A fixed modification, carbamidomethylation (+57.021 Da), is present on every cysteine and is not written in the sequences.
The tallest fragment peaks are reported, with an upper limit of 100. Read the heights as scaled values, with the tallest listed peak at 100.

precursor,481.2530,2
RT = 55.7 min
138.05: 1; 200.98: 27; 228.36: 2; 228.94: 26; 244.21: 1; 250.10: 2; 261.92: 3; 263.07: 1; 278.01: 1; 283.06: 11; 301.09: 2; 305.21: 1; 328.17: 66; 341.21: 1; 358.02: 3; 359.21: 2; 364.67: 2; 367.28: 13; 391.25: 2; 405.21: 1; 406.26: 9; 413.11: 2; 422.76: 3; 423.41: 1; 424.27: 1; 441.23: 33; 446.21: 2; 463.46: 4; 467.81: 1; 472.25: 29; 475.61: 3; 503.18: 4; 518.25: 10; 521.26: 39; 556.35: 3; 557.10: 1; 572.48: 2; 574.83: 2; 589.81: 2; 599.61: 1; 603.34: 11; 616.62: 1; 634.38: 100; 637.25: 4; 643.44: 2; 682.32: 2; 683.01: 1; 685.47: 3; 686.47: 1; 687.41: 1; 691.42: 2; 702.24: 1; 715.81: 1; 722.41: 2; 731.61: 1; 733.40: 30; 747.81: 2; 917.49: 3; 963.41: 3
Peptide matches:
  DLVIDSGSR, 99%
Modifications: none; Calculated monoisotopic mass: 960.4876 Da; Intensity explained: 71%; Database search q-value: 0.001; Protein's organism: Desulfonema magnum; Stretches of unproven order: D1-L2, S6-R9
Peak identities: 228.94: b2; 328.17: b3; 367.28: y7^2+; 406.26: y4; 441.23: b4; 472.25: prec-H2O^2+; 503.18: y5-H2O; 521.26: y5; 556.35: b5; 634.38: y6; 733.40: y7

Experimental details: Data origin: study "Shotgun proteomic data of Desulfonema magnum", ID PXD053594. Sample organism: Desulfonema magnum str. Montpellier. Experimental condition: material: cells; medium: propionate; extract: whole-cell lysate, in-solution tryptic digest (shotgun). The protease used was trypsin. Which instrument? Bruker Daltonics amaZon series. MS2 resolution: low (0.5 m/z tolerance).